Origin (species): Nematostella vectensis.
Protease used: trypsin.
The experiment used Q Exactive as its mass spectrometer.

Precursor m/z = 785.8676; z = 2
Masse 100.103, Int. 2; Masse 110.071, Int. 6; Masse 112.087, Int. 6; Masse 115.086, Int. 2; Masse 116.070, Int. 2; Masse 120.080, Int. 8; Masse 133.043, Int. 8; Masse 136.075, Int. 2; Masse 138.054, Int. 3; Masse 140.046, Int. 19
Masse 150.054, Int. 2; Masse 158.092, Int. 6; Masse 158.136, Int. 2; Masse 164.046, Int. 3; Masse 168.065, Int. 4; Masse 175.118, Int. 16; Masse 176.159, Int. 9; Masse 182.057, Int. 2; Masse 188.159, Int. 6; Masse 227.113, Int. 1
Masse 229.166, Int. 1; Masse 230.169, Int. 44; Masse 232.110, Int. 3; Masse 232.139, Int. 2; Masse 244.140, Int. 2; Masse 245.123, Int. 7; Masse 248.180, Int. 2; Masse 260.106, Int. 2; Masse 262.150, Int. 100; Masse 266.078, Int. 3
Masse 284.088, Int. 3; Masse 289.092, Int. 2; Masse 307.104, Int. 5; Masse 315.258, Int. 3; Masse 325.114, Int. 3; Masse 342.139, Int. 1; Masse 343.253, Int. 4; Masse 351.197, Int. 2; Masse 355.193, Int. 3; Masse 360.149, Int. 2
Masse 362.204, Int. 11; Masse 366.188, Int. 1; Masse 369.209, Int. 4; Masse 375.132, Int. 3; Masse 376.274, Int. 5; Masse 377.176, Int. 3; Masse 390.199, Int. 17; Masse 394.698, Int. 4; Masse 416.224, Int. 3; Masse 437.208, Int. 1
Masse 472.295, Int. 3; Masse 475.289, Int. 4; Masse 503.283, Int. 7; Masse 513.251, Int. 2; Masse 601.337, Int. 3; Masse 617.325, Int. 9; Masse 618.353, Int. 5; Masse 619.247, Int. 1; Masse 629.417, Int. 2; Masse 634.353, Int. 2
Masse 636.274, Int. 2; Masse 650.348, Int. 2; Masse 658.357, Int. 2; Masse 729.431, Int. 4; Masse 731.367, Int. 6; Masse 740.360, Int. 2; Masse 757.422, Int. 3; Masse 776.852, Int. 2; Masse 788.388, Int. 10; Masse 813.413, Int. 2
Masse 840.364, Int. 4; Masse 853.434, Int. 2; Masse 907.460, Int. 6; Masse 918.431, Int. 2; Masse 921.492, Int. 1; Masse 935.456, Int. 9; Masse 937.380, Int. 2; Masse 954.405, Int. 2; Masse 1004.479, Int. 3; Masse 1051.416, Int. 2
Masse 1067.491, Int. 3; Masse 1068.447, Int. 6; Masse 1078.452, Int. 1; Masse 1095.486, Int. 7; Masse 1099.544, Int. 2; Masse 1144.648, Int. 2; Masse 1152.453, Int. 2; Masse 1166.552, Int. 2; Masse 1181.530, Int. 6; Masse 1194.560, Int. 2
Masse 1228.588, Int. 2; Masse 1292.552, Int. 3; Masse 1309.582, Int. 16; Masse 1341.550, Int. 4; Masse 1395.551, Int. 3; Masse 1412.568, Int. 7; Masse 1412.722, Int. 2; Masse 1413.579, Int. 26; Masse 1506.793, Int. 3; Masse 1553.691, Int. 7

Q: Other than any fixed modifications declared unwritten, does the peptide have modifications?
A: Yes. Modification entry: a TMT 6/10/11-plex tag on the N-terminus, carbamidomethylation on C1 and carbamidomethylation on C7.

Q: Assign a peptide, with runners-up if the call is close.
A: (tmt)-C(cam)LNNGFC(cam)VDSR
Match confidence: 0.99
Not ruled out: none close

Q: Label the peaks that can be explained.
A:
mz,ion
112.09,imm. R-NH3
120.08,imm. F
133.04,imm. C(cam)
158.09,y(1)-NH3
175.12,y(1)
230.17,intact tag
232.11,internal C(cam)V-CO
244.14,y(2)-H2O
245.12,y(2)-NH3
260.11,internal C(cam)V
262.15,y(2)
360.15,y(3)-NH3
362.20,a(1)
375.13,internal C(cam)VD
377.18,y(3)
390.20,b(1)
475.29,a(2)
503.28,b(2)
617.33,b(3)
619.25,y(5)-NH3
636.27,y(5)
731.37,b(4)
788.39,b(5)
840.36,y(7)
907.46,a(6)
918.43,b(6)-NH3
935.46,b(6)
937.38,y(8)-NH3
954.41,y(8)
1051.42,y(9)-NH3
1067.49,a(7)
1068.45,y(9)
1078.45,b(7)-NH3
1095.49,b(7)
1166.55,a(8)
1181.53,y(10)
1194.56,b(8)
1292.55,b(9)-NH3
1309.58,b(9)

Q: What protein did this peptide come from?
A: EGF-like domain-containing protein (NEMVEDRAFT_v1g240820, A7RUQ1), residues 209 to 219.

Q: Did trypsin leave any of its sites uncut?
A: Zero missed sites.